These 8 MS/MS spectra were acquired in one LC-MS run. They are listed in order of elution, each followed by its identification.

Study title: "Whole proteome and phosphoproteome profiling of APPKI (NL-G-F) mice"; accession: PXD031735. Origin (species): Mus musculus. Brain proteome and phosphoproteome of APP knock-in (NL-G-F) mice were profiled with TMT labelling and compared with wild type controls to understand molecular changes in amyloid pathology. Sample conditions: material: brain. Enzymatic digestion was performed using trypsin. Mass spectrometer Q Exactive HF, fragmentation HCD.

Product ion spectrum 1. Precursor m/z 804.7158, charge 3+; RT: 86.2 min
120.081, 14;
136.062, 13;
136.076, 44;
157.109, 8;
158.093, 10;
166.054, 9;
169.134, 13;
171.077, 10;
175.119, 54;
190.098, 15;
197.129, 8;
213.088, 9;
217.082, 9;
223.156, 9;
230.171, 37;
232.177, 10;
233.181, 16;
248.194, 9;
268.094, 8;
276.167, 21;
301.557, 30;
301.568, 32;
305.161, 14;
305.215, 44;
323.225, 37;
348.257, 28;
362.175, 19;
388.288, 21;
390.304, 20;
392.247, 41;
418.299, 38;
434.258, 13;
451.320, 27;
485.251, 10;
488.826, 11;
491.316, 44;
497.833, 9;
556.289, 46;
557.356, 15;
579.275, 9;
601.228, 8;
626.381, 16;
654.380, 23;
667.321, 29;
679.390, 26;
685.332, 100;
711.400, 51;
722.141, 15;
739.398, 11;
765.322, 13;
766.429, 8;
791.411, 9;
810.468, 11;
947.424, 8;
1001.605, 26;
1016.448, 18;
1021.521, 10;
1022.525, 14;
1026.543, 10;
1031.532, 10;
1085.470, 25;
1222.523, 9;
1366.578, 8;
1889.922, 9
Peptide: [TMTpro]-LK[TMTpro]GS[Phospho]HSS[Phospho]FDEAYFR - 85%; or [TMTpro]-LK[TMTpro]GSHS[Phospho]S[Phospho]FDEAYFR - 5%
Residues whose order the peaks leave open: K2-H5, S6-S7, F8-D9, Y12-F13
Peak identities under the best match:
685.332 y(5)
175.119 y(1)
556.289 y(4)
305.215 cleaved tag
136.076 Y immonium
418.299 b(1)
667.321 y(5)-H2O
390.304 a(1)
1016.448 y(8)-H3PO4
557.356 b(5)-H3PO4²⁺
305.161 y(2)-NH3
120.081 F immonium
488.826 b(4)-H3PO4²⁺
485.251 y(3)
158.093 y(1)-NH3
947.424 y(7)
601.228 y(9)²⁺
157.109 y(1)-H2O

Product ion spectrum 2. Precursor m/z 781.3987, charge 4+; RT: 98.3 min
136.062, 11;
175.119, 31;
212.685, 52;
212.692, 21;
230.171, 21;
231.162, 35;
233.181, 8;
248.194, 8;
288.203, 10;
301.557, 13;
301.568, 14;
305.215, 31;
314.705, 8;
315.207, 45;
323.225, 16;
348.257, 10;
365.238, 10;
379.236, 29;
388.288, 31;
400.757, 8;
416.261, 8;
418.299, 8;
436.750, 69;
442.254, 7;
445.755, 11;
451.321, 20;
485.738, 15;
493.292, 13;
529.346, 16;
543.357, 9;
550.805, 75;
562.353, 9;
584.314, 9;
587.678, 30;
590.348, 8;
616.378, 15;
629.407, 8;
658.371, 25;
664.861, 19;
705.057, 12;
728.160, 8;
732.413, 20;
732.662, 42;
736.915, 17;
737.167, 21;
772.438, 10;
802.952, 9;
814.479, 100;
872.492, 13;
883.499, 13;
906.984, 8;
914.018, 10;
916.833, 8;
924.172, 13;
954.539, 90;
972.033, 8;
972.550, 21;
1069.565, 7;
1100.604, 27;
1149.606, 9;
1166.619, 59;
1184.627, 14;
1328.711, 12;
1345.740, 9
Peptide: [TMTpro]-RVS[Phospho]QDLDVEK[TMTpro]PDAS[Phospho]PTSLQLR - 98%
Residues whose order the peaks leave open: V2-D5, L6-S14, P15-T16
Peak identities:
814.479 y(7)
954.539 y(9)-H3PO4
550.805 b(7)-H3PO4²⁺
436.750 b(5)-H3PO4²⁺
1166.619 y(11)-H3PO4
315.207 b(3)-H3PO4²⁺
231.162 b(1)²⁺
175.119 y(1)
305.215 cleaved tag
379.236 b(4)-H3PO4²⁺
1100.604 b(7)-H3PO4
664.861 b(9)-H3PO4²⁺
529.346 y(4)
485.738 b(5)²⁺
616.378 y(5)
883.499 y(8)-H3PO4
872.492 b(5)-H3PO4
493.292 b(6)-H3PO4²⁺
1328.711 b(9)-H3PO4
914.018 y(14)-H3PO4²⁺
288.203 y(2)
543.357 b(2)-NH3
562.353 internal EK[TMTpro]
416.261 y(3)
629.407 b(3)-H3PO4
442.254 y(8)-H3PO4²⁺
1069.565 y(10)-H3PO4

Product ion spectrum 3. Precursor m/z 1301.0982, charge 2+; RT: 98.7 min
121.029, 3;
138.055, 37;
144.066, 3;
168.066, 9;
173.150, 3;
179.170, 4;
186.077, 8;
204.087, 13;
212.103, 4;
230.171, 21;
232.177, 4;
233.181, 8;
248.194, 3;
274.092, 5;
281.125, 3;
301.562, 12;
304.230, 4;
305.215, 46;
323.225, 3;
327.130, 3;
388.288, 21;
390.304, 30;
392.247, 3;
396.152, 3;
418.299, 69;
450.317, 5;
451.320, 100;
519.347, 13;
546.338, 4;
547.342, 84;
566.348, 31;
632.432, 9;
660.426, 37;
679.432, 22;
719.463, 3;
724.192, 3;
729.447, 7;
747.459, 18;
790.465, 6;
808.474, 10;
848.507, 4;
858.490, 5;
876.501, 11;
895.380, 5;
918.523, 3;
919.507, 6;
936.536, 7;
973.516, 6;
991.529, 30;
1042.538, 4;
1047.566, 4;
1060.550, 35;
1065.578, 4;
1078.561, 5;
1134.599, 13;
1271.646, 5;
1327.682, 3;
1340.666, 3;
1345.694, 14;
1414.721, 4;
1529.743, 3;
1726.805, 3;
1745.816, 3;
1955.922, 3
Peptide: [TMTpro]-LELSEDS[Phospho]PNS[Phospho]EQELDK[TMTpro] - 99%
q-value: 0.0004
Residues whose order the peaks leave open: S7-S10
Peak identities:
451.320 y(1)
547.342 b(2)
418.299 b(1)
305.215 cleaved tag
660.426 b(3)
1060.550 b(7)-H3PO4
566.348 y(2)
390.304 a(1)
991.529 b(6)
679.432 y(3)
747.459 b(4)
1345.694 y(9)-H3PO4
519.347 a(2)
1134.599 y(7)-H3PO4
876.501 b(5)
808.474 y(4)
632.432 a(3)
729.447 b(4)-H2O
936.536 y(5)
790.465 y(4)-H2O
919.507 y(5)-NH3
973.516 b(6)-H2O
1271.646 b(9)-H3PO4
858.490 b(5)-H2O
1047.566 y(6)-H2O
212.103 internal PN
848.507 a(5)
1065.578 y(6)
918.523 y(5)-H2O
719.463 a(4)

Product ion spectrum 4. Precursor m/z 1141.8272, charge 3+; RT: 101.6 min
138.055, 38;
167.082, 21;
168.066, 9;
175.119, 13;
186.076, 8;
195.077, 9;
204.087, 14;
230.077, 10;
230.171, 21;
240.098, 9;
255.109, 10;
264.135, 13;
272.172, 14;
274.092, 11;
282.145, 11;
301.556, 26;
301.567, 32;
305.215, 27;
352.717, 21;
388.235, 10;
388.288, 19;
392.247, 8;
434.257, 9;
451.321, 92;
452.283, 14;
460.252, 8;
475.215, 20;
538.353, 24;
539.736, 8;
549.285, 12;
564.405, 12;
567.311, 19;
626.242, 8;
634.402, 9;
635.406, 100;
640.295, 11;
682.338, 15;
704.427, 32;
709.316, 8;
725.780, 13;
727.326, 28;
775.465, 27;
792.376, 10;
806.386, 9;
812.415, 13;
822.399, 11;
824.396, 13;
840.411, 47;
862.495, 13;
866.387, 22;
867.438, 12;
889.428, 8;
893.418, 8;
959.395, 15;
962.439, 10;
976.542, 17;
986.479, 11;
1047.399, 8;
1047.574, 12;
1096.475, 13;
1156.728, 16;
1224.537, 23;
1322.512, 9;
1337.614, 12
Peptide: [TMTpro]-FDDS[Phospho]DTEQIAEEGDDNLANSAS[Phospho]PSK[TMTpro] - 90%; or [TMTpro]-FDDSDT[Phospho]EQIAEEGDDNLANSAS[Phospho]PSK[TMTpro] - 5%
Residues whose order the peaks leave open: S4-Q8, I9-S22
Peak identities under the best match:
635.406 y(3)
451.321 y(1)
704.427 y(4)-H3PO4
305.215 cleaved tag
775.465 y(5)-H3PO4
538.353 y(2)
1224.537 b(8)-H3PO4
866.387 b(5)-H3PO4
352.717 y(4)-H3PO4²⁺
567.311 b(2)
976.542 y(7)-H3PO4
682.338 b(3)
452.283 b(1)
862.495 y(6)-H3PO4
1096.475 b(7)-H3PO4
1337.614 b(9)-H3PO4
1047.574 y(8)-H3PO4
388.235 y(5)-H3PO4²⁺
230.077 internal DN
1322.512 b(8)
1047.399 b(6)-H2O

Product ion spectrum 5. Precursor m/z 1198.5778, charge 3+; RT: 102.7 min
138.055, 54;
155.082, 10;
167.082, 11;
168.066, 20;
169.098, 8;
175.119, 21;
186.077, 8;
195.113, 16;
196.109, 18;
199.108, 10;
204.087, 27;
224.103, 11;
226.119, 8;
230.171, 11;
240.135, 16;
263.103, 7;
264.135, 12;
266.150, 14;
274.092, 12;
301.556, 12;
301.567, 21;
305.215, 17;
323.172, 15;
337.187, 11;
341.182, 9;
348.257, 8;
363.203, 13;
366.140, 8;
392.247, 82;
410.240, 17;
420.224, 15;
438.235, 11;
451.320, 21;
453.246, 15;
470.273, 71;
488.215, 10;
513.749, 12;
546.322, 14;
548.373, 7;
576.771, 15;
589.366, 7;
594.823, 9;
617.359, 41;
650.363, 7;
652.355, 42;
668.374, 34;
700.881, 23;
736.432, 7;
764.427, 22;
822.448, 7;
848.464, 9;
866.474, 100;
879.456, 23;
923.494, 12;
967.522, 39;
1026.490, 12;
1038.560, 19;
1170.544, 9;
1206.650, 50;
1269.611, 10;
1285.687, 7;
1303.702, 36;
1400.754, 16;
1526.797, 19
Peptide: [TMTpro]-SPGAFDM[Oxidation]SGVGGSLAESVGS[Phospho]PPPAATPTPTPPTR - 90%; or [TMTpro]-SPGAFDM[Oxidation]SGVGGS[Phospho]LAESVGSPPPAATPTPTPPTR - 5%
Residues whose order the peaks leave open: P2-G3, S8-G9, G11-S20, P23-A24, P27-T28, P29-T30, P31-T33
Peak identities under the best match:
866.474 y(8)
392.247 b(1)
470.273 y(4)
1206.650 y(12)
652.355 y(13)²⁺
617.359 b(4)
967.522 y(9)
1303.702 y(13)
668.374 y(6)
879.456 b(6)
700.881 y(14)²⁺
764.427 b(5)
175.119 y(1)
1526.797 y(16)-H3PO4
1038.560 y(10)
305.215 cleaved tag
1400.754 y(14)
195.113 internal PP
240.135 internal PAA
453.246 y(4)-NH3
546.322 b(3)
266.150 internal PPA
363.203 internal PPPA
1026.490 b(7)
337.187 internal PPAA
438.235 internal PPAAT
199.108 internal TP
1269.611 b(10)
155.082 internal PG
488.215 internal PGAFD
341.182 internal PAAT
848.464 y(8)-H2O
1170.544 b(9)
594.823 y(12)-H2O²⁺
226.119 internal PGA
169.098 internal PA
589.366 a(4)
263.103 internal FD
736.432 a(5)
1285.687 y(13)-H2O
650.363 y(6)-H2O

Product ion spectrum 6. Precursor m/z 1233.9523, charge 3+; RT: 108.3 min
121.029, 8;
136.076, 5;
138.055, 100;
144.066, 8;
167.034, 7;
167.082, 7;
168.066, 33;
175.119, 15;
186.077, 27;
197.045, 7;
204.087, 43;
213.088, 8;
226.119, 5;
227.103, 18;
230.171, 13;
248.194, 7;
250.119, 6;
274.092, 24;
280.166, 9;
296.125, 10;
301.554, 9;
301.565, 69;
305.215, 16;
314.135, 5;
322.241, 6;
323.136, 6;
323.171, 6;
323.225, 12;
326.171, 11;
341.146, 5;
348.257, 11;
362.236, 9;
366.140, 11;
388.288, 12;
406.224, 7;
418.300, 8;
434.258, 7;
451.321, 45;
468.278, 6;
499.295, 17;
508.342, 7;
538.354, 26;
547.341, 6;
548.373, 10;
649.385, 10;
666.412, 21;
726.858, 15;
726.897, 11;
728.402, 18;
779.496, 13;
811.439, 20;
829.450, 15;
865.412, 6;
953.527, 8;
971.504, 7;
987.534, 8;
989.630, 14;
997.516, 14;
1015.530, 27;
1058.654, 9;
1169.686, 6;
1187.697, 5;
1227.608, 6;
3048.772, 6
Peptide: [TMTpro]-GHTQTWPDTSSPEVMQTQVES[Phospho]PLLQSK[TMTpro] - 90%; or [TMTpro]-GHTQTWPDTSS[Phospho]PEVMQTQVESPLLQSK[TMTpro] - 5%
Residues whose order the peaks leave open: T3-Q4, P7-D8, T9-S21, P22-L23
Peak identities under the best match:
451.321 y(1)
1015.530 b(6)
538.354 y(2)
666.412 y(3)
811.439 b(5)-H2O
728.402 b(4)
499.295 b(2)
305.215 cleaved tag
829.450 b(5)
989.630 y(6)
997.516 b(6)-H2O
779.496 y(4)
326.171 internal PEV
649.385 y(3)-NH3
296.125 internal PDT-H2O
362.236 b(1)
1058.654 y(7)-H3PO4
987.534 a(6)
406.224 b(5)-H2O²⁺
1227.608 b(8)
1187.697 y(8)-H3PO4
314.135 internal PDT

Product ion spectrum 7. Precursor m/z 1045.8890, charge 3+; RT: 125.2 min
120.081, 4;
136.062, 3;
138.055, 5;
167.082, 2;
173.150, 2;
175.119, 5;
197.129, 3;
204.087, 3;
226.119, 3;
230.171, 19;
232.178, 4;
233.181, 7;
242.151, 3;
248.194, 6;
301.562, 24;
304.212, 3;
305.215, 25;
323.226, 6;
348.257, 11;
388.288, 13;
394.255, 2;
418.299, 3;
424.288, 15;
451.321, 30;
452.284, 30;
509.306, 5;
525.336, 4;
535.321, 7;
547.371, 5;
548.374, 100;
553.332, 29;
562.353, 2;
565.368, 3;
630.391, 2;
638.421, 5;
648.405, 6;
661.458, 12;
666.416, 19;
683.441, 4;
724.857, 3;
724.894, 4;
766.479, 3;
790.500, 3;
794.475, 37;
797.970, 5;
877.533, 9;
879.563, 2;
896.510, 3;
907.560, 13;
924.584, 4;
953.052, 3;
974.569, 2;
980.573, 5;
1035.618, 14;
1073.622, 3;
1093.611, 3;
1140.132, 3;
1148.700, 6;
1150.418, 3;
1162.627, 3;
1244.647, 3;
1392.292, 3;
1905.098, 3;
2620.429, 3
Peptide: [TMTpro]-FTIQLQLS[Phospho]QK[TMTpro]S[Phospho]SESELPK[TMTpro] - 95%
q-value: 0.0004
Residues whose order the peaks leave open: S8-S11, S12-E13
Peak identities:
548.374 y(2)
794.475 b(4)
451.321 y(1)
452.284 b(1)
553.332 b(2)
305.215 cleaved tag
666.416 b(3)
424.288 a(1)
1035.618 b(6)
907.560 b(5)
661.458 y(3)
877.533 y(5)
535.321 b(2)-H2O
648.405 b(3)-H2O
1148.700 b(7)
797.970 y(9)-H3PO4²⁺
638.421 a(3)
525.336 a(2)
120.081 F immonium
766.479 a(4)
1162.627 y(8)-H3PO4
790.500 y(4)
242.151 internal IQ
1093.611 y(7)
879.563 a(5)

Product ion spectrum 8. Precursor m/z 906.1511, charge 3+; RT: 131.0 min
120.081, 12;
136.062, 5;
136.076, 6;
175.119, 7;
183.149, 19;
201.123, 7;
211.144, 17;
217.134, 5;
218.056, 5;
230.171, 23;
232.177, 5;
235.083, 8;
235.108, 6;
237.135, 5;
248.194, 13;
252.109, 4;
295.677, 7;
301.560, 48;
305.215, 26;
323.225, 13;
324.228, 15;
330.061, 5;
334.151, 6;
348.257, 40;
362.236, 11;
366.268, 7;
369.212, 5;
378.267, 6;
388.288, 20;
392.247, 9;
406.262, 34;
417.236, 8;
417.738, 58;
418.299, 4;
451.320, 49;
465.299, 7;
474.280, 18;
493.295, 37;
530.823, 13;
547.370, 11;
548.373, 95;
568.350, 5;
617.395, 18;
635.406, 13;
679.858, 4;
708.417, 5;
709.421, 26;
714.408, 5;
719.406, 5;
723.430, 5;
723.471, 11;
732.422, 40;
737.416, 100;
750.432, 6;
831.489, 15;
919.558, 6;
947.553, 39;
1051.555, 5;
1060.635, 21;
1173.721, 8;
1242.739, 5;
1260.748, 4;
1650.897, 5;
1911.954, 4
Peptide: [TMTpro]-TSPFPILLSFENHVDS[Phospho]PK[TMTpro] - 99%
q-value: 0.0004
Residues whose order the peaks leave open: P3-F4, P5-I6, F10-N12, H13-S16
Peak identities:
737.416 b(4)
548.373 y(2)
451.320 y(1)
732.422 y(4)-H3PO4
947.553 b(6)
493.295 b(2)
406.262 b(1)
305.215 cleaved tag
709.421 a(4)
1060.635 b(7)
183.149 internal PI-CO
617.395 y(3)-H3PO4
211.144 internal PI
324.228 internal PIL
831.489 y(5)-H3PO4
120.081 F immonium
1173.721 b(8)
465.299 a(2)
201.123 internal LS
378.267 a(1)
919.558 a(6)
235.108 internal SF
237.135 internal HV
719.406 b(4)-H2O
568.350 internal PFPIL
1242.739 b(9)-H2O
1650.897 b(12)
252.109 internal NH
679.858 y(9)-H3PO4²⁺
1260.748 b(9)